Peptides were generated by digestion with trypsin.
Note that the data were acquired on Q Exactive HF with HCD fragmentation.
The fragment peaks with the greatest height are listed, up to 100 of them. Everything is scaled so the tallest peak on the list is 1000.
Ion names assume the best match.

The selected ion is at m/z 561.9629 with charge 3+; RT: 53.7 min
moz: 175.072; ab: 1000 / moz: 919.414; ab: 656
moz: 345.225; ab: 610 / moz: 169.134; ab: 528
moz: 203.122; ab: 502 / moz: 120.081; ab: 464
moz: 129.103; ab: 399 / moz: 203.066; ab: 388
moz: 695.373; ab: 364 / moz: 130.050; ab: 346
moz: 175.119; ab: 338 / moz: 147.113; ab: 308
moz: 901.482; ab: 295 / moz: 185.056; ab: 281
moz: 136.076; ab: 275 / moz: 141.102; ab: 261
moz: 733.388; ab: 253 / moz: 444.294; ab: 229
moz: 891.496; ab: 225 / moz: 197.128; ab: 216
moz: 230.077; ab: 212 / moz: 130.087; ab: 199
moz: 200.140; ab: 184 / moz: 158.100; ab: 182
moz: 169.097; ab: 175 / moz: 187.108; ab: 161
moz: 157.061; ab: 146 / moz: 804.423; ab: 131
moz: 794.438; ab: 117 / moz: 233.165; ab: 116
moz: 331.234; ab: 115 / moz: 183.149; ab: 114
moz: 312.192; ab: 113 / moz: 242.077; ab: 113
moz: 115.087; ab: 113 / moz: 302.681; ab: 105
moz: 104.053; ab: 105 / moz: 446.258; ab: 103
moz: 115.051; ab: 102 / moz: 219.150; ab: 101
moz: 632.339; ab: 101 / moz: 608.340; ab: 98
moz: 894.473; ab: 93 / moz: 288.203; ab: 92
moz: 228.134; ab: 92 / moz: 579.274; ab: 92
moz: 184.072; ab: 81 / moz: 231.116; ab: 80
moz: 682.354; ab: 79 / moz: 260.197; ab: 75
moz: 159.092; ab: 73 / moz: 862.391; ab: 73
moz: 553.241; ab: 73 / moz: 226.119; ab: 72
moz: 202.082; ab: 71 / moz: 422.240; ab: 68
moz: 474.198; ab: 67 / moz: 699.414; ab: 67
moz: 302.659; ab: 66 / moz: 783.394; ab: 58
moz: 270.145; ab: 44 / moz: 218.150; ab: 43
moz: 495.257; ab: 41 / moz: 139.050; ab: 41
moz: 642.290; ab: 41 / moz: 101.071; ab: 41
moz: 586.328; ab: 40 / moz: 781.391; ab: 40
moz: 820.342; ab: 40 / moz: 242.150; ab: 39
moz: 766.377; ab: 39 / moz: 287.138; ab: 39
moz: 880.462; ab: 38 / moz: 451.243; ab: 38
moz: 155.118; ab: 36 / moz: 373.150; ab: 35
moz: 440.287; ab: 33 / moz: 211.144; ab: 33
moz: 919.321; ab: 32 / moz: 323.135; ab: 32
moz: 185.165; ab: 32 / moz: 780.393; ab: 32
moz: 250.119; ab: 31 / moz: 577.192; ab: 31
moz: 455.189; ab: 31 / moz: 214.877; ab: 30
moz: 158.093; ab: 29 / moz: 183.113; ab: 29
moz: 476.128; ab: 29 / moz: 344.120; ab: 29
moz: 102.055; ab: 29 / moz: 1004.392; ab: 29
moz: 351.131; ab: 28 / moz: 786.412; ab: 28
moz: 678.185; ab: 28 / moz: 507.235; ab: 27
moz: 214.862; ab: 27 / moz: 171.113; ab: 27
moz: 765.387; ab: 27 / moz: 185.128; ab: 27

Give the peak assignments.
129.103 = y1-H2O, 147.113 = y1, 901.482 = y8, 733.388 = y6, 230.077 = b2, 130.087 = y1-NH3, 804.423 = y7, 331.234 = y3, 446.258 = y4, 632.339 = y5, 682.354 = b6, 260.197 = y2, 159.092 = W immonium, 202.082 = a2, 783.394 = b7, 766.377 = b7-NH3, 880.462 = b8, 451.243 = y8(2+), 455.189 = b4-NH3, 344.120 = b3, 786.412 = y7-H2O, 765.387 = b7-H2O

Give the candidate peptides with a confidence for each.
NDNKPITPATWDALK, almost certain

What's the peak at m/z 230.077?
Peak m/z 230.077 -> b2: the first 2 residues (ND), charge 1+.

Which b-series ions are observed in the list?
b2, b3, b6, b7 and b8.

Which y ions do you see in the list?
y1, y2, y3, y4, y5, y6, y7 and y8.

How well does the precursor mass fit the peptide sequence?
Calculated m/z: 561.9615; error: +2.4 ppm.